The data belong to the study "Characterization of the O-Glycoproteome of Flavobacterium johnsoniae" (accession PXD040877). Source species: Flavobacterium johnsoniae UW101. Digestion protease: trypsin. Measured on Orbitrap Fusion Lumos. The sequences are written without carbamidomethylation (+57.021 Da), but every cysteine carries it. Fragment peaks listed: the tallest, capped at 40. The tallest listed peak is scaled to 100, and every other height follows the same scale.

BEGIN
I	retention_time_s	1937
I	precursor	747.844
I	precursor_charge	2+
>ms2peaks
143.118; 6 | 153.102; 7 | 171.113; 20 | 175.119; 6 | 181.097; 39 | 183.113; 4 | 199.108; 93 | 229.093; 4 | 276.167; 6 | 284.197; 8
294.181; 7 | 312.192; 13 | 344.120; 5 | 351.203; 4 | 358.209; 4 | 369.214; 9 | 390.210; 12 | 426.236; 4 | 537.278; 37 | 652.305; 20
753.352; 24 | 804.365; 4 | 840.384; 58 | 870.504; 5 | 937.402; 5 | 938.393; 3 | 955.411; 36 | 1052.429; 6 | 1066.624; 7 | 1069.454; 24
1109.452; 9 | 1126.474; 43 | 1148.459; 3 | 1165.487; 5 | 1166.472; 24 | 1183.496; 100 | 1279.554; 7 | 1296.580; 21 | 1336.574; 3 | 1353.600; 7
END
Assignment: [Acetyl]-VGLGGNDSTDFNTR
Confidence: 0.80
Alternative assignments: something else 0.20
Identified fragments:
  171.11 a2
  175.12 y1
  181.10 b2-H2O
  199.11 b2
  229.09 int. GGN
  276.17 y2
  284.20 a3
  294.18 b3-H2O
  312.19 b3
  344.12 int. GGND
  351.20 b4-H2O
  369.21 b4
  390.21 y3
  426.24 b5
  537.28 y4
  652.31 y5
  753.35 y6
  840.38 y7
  937.40 y8-H2O
  938.39 y8-NH3
  955.41 y8
  1052.43 y9-NH3
  1069.45 y9
  1109.45 y10-NH3
  1126.47 y10
  1165.49 y11-H2O
  1166.47 y11-NH3
  1183.50 y11
  1279.55 y12-NH3
  1296.58 y12
  1336.57 y13-NH3
  1353.60 y13